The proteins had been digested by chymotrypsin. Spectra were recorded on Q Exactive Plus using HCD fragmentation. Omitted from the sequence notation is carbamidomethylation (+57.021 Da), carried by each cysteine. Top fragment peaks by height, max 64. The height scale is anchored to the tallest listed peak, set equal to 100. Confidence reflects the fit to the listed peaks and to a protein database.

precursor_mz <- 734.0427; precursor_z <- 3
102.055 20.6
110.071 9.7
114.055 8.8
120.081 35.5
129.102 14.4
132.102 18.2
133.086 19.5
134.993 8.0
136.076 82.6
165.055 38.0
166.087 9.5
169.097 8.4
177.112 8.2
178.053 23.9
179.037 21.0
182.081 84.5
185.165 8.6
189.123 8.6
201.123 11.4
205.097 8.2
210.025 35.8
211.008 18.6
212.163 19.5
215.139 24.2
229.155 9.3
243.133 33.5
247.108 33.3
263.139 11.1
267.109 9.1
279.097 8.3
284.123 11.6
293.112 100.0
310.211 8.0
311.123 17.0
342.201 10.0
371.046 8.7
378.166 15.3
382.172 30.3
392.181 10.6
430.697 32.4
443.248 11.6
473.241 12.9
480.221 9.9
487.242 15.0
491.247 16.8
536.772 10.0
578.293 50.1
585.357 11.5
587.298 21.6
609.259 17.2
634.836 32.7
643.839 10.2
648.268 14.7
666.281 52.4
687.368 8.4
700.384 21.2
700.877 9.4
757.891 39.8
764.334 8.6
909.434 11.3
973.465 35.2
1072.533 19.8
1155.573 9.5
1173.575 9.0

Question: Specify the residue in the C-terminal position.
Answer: Tyrosine, written Y.

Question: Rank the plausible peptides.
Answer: EHAAAEGPPIVTLLDYVIEY - near certain, 99%

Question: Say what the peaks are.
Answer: 293.11 (y2-H2O) | 182.08 (y1) | 136.08 (imm(Y)) | 666.28 (b7) | 578.29 (b12-H2O++) | 757.89 (b15++) | 973.47 (b10) | 243.13 (internal IE) | 634.84 (b13-H2O++) | 430.70 (b9++) | 382.17 (b8++) | 215.14 (internal TL) | 587.30 (b12++) | 700.38 (b14++) | 102.06 (a1) | 1072.53 (b11) | 609.26 (b6) | 311.12 (y2) | 491.25 (internal LDYV) | 378.17 (internal DYV) | 487.24 (b10++) | 648.27 (b7-H2O) | 284.12 (internal EGP) | 443.25 (internal TLLD) | 201.12 (internal VT) | 263.14 (internal YV) | 392.18 (internal LDY) | 643.84 (b13++) | 536.77 (b11++) | 342.20 (internal LLD) | 480.22 (b5) | 110.07 (imm(H)) | 1155.57 (b12-H2O) | 267.11 (b2) | 1173.58 (b12) | 279.10 (internal DY) | 205.10 (b4++) | 310.21 (internal PIV)

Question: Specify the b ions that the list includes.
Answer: b2, b4, b5, b6, b7, b8, b9, b10, b11, b12, b13, b14 and b15.